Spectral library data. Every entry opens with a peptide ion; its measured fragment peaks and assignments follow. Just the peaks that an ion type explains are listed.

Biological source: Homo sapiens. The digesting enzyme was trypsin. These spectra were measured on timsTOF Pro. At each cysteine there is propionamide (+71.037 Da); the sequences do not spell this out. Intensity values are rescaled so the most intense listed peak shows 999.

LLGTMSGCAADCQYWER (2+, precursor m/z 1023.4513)
284.200	236	b3
304.163	272	y2
367.234	230	b4-H2O
385.248	269	b4
488.291	127	a5
490.241	899	y3
498.277	198	b5-H2O
516.288	566	b5
585.313	184	b6-H2O
603.317	396	b6
653.307	851	y4
660.344	149	b7
765.810	117	y12++
781.358	357	y5
806.387	126	a8
816.380	337	b8-H2O
834.383	298	b8
887.408	190	b9-H2O
905.425	330	b9
910.368	614	y15++
955.410	717	y6
958.442	102	b10-H2O
976.453	453	b10
1014.446	599	precursor-H2O++
1014.943	999	precursor-NH3++
1070.444	424	y7
1073.471	191	b11-H2O
1091.490	323	b11
1141.474	485	y8
1142.482	499	y8 isotope
1212.511	727	y9
1386.553	171	y10
1443.581	417	y11
1530.612	431	y12
Reliability: confident

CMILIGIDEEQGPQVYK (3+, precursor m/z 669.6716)
278.102	51	a2
306.092	189	b2
310.175	161	y2
409.241	88	y3
411.199	49	internal QGPQ
419.180	609	b3
502.179	47	internal DEEQ
504.267	128	a4
520.275	84	y4-NH3
532.264	481	b4
537.303	50	y4
617.351	71	a5
634.359	369	y5
645.347	231	b5
673.327	47	y12-NH3++
691.377	999	y6
702.365	455	b6
802.412	234	y7-NH3
815.447	121	b7
819.437	389	y7
930.470	139	b8
931.448	65	y8-NH3
948.478	219	y8
1059.516	123	b9
1077.518	96	y9
1192.544	139	y10
Reliability: confident

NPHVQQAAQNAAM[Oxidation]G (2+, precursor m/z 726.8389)
294.112	574	y3
328.163	445	internal QQA
331.152	374	b3-H2O
349.161	899	b3
365.147	342	y4
448.233	947	b4
479.236	387	b9-NH3++
544.763	648	b10++
571.774	706	b11-NH3++
576.297	812	b5
580.281	770	b11++
580.787	993	b11++ isotope
661.343	345	internal PHVQQA
775.389	925	b7
846.422	690	b8
974.484	867	b9
1088.530	396	b10
1159.554	999	b11
1213.569	435	b12-NH3
1230.591	416	b12
Reliability: confident

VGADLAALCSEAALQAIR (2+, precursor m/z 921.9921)
343.163	246	b4
357.176	83	internal GADL
359.240	170	y3
428.251	126	a5
456.248	211	b5
487.300	179	y4
527.284	376	b6
598.320	579	b7
600.386	265	y5
671.420	370	y6
693.401	57	b8-H2O
711.406	402	b8
742.458	181	y7
871.499	166	y8
913.485	71	precursor-NH3++
958.530	514	y9
1132.578	999	y10
1245.657	216	y11
1246.665	227	y11 isotope
1316.703	261	y12
1387.726	102	y13
Reliability: confident

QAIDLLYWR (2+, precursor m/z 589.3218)
296.161	45	b3-NH3
344.172	70	y2-NH3
361.199	123	y2
410.206	147	b4-H2O
411.193	305	b4-NH3
428.220	29	b4
507.237	87	y3-NH3
523.288	39	b5-H2O
524.264	591	y3
541.299	30	b5
580.318	543	precursor-H2O++
637.348	745	y4
654.377	26	b6
750.429	603	y5
799.436	33	b7-H2O
847.450	33	y6-H2O
848.440	48	y6-NH3
865.456	999	y6
978.539	519	y7
1049.578	167	y8
Reliability: confident